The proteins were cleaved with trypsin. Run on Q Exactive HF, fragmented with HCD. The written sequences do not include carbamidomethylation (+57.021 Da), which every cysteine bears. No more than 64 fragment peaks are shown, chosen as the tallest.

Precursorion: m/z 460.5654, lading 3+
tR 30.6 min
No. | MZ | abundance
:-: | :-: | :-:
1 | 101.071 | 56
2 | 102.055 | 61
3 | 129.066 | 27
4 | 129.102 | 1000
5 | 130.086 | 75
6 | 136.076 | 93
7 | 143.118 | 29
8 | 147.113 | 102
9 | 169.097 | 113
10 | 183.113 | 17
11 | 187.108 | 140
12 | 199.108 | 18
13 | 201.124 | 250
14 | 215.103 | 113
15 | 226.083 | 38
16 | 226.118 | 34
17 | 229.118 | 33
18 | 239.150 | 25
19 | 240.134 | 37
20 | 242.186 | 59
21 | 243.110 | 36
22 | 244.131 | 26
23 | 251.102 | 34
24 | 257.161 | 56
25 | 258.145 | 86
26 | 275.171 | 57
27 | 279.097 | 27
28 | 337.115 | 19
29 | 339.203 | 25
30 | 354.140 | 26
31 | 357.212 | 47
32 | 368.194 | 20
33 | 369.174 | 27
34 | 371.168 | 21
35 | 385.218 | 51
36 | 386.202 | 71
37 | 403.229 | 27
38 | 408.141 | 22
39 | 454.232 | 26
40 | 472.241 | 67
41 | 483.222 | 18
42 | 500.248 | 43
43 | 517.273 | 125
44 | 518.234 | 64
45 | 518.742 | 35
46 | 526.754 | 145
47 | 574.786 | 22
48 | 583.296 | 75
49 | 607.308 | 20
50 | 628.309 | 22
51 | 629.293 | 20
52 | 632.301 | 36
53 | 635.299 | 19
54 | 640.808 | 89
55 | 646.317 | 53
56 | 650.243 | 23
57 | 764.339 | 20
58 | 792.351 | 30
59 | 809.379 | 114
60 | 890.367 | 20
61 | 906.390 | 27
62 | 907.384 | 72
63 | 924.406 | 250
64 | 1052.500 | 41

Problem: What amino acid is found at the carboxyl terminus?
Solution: The residue is lysine (K).

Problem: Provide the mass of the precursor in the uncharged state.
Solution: 1378.674 Da, from (m/z − 1.00728) × 3.

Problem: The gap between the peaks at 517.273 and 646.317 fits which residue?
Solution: The step is 129.044; glutamate (E) has residue mass 129.043 and matches it.

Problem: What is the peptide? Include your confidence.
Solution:
1. VDLKDYENQQK (almost certain)

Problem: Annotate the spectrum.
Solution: 129.102 (y1-H2O+) | 924.406 (y7+) | 201.124 (int(DL-CO)) | 526.754 (y8++) | 187.108 (a2+) | 517.273 (y4+) | 809.379 (y6+) | 215.103 (b2+) | 147.113 (y1+) | 136.076 (immonium Y) | 640.808 (y10++) | 258.145 (y2-NH3+) | 583.296 (y9++) | 130.086 (y1-NH3+) | 907.384 (y7-NH3+) | 386.202 (y3-NH3+) | 472.241 (int(DLKD)) | 102.055 (immonium E) | 242.186 (int(LK)) | 275.171 (y2+) | 101.071 (immonium Q) | 257.161 (y2-H2O+) | 646.317 (y5+) | 385.218 (y3-H2O+) | 357.212 (int(DLK)) | 500.248 (y4-NH3+) | 1052.500 (y8+) | 632.301 (y10-NH3++) | 243.110 (int(NQ)) | 251.102 (int(DY-CO)) | 229.118 (int(DL)) | 792.351 (y6-NH3+) | 403.229 (y3+) | 279.097 (int(DY)) | 906.390 (y7-H2O+) | 244.131 (int(KD)) | 628.309 (y5-H2O+) | 408.141 (int(DYE)) | 574.786 (y9-NH3++) | 371.168 (int(NQQ)) | 629.293 (y5-NH3+)

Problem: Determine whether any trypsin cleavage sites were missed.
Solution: Yes: after K4 (1 in all).

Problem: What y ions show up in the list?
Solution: y1, y2, y3, y4, y5, y6, y7, y8, y9 and y10.

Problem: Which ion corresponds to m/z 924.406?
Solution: The peak at m/z 924.406 is assigned to y7+, which represents the last 7 residues (DYENQQK), charge 1+.

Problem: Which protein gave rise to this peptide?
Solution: Fibrinogen alpha chain (A0A8D1JIP8), residues 193 to 203; it is shared, with other genes numbering 16.